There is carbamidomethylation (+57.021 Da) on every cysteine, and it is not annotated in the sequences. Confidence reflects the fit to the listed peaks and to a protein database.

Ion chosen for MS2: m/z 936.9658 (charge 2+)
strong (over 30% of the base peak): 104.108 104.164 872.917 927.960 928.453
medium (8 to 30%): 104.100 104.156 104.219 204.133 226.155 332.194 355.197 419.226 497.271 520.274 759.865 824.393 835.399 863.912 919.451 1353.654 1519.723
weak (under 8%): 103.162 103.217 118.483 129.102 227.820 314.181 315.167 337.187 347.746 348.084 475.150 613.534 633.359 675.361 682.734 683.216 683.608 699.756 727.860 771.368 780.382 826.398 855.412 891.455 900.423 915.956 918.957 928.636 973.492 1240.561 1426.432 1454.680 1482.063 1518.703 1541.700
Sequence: KPEAASCRPNELTSQGK
Posterior probability: 99%
Modified residues: only the fixed ones
Theoretical neutral mass: 1871.9160 Da
Error: +0.6 ppm
Matched intensity: 68%
Bonds covered: 11 of 16
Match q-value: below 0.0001
Protein match: 3,4-dihydroxy-2-butanone kinase (AXG93_3415s1380, A0A176WEB1)
Observed mass: 1871.917 Da
Stretches of unproven order: S6-R8, P9-E11
Fragment matches: {"129.10": "y1-H2O", "204.13": "y2", "226.16": "b2", "314.18": "y3-H2O", "315.17": "y3-NH3", "332.19": "y3", "337.19": "b3-H2O", "355.20": "b3", "419.23": "y4", "497.27": "b5", "520.27": "y5", "633.36": "y6", "727.86": "b13++", "759.87": "y14++", "771.37": "b14++", "824.39": "y15++", "826.40": "b15-H2O++", "835.40": "b15++", "855.41": "b16-NH3++", "863.91": "b16++", "872.92": "y16++", "900.42": "b8", "927.96": "precursor-H2O++", "928.45": "precursor-NH3++", "973.49": "y9", "1240.56": "b11", "1353.65": "b12", "1454.68": "b13", "1518.70": "y14"}

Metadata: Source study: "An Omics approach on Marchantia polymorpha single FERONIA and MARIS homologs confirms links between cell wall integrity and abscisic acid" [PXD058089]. The sample was obtained from Marchantia polymorpha. Experimental condition: run type: fraction series; material: thallus with rhizoids; pooled conditions: Tak-1, Tak-2, Mpfer-1, Mpmri-1; extract: strong cation exchange fractionation; fraction: SCX fraction 8. Proteins were subjected to digestion with trypsin. MS/MS on Q Exactive Plus, fragmentation by HCD.